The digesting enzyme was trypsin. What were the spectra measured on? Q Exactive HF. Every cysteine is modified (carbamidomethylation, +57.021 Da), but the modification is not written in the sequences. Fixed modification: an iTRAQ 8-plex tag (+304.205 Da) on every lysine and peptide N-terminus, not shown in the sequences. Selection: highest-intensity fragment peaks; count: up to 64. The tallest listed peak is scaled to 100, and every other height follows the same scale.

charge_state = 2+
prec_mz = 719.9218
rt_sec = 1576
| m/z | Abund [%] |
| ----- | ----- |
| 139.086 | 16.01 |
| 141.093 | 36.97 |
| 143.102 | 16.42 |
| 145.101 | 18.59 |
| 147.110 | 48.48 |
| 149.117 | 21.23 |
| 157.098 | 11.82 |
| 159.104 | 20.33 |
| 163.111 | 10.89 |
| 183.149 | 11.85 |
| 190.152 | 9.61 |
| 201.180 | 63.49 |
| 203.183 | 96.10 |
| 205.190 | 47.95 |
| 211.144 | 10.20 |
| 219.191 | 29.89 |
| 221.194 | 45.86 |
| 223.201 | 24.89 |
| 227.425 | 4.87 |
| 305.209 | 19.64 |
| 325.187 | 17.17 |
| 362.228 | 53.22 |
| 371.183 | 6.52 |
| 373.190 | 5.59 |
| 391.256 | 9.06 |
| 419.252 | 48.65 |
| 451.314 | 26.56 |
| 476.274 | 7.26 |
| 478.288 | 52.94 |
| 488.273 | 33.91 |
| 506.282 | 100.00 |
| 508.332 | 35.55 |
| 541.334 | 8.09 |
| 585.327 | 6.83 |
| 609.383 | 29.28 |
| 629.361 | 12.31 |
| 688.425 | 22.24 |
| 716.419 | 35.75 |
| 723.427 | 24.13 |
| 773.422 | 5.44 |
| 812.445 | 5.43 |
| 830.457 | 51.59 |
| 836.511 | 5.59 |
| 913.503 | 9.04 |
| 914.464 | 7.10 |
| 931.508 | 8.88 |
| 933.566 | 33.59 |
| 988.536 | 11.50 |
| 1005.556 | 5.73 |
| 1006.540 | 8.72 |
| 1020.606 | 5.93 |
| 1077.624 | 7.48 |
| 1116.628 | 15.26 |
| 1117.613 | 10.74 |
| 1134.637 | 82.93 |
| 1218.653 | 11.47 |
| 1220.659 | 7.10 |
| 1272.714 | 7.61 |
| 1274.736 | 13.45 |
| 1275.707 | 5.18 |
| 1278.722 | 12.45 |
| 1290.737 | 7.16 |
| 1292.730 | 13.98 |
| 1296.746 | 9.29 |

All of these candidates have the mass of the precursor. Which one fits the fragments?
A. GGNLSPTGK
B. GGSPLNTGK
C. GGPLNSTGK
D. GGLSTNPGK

Candidate B: GGSPLNTGK. Matched b and y ions: 10 for A, 15 for B, 10 for C and 8 for D.

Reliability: very high, 99%
Fragment assignments: internal PL-CO 183.149; internal PL 211.144; intact tag 305.209; internal PLN 325.187; b1 362.228; a2 391.256; b2 419.252; y1 451.314; a3 478.288; b3-H2O 488.273; b3 506.282; y2 508.332; b4-H2O 585.327; y3 609.383; a5 688.425; b5 716.419; y4 723.427; b6-H2O 812.445; b6 830.457; y5 836.511; b7-H2O 913.503; b7 931.508; y6 933.566; b8 988.536; y7 1020.606; y8 1077.624